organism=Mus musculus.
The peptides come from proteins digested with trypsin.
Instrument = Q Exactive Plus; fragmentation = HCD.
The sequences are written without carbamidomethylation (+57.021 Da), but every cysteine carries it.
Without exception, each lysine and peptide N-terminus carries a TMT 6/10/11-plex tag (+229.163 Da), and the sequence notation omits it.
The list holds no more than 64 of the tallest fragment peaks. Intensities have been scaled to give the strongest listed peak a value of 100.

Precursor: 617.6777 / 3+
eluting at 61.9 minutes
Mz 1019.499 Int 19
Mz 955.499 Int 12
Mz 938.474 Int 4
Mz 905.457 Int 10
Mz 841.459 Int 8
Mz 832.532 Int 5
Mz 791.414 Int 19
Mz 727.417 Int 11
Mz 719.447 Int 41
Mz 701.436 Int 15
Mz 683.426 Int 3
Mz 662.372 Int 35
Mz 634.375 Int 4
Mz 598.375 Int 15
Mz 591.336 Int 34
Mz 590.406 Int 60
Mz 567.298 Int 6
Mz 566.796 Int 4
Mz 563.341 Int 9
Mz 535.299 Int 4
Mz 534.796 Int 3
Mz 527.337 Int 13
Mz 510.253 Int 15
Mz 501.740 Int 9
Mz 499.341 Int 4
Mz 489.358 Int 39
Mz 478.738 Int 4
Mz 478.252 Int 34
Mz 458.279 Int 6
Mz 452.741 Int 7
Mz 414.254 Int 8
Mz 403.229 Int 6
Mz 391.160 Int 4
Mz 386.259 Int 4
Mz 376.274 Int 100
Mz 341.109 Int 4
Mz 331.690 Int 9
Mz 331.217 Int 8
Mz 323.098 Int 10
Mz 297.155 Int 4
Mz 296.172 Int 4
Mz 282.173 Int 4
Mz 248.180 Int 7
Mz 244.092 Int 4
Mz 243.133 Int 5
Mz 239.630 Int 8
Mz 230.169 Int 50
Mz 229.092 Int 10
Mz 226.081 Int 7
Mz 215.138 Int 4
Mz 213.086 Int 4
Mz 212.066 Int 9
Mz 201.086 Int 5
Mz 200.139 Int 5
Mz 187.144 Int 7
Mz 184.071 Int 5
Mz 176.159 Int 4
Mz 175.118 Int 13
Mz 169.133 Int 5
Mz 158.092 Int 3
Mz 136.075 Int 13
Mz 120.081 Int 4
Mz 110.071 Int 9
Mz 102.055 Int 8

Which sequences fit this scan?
{"TM[+15.9949]LAENNLETLK": 0.99}

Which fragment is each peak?
102.055: Imm-E
187.144: internal-TL-CO
201.086: internal-AE
215.138: internal-TL
226.081: internal-EN-H2O
229.092: internal-NN
230.169: intact tag
243.133: internal-LE
244.092: internal-EN
331.217: b1
376.274: y1
414.254: b2-CH4SO
478.252: b2
489.358: y2
527.337: b3-CH4SO
563.341: a3
590.406: y3
591.336: b3
598.375: b4-CH4SO
634.375: a4
662.372: b4
701.436: y4-H2O
719.447: y4
727.417: b5-CH4SO
791.414: b5
832.532: y5
841.459: b6-CH4SO
905.457: b6
955.499: b7-CH4SO
1019.499: b7

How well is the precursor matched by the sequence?
The calculated value is m/z 617.6814, and the resulting error is -6.1 ppm.

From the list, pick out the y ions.
y1, y2, y3, y4 and y5.

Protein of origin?
Caspase-8 (Casp8, O89110), residues 150 to 161.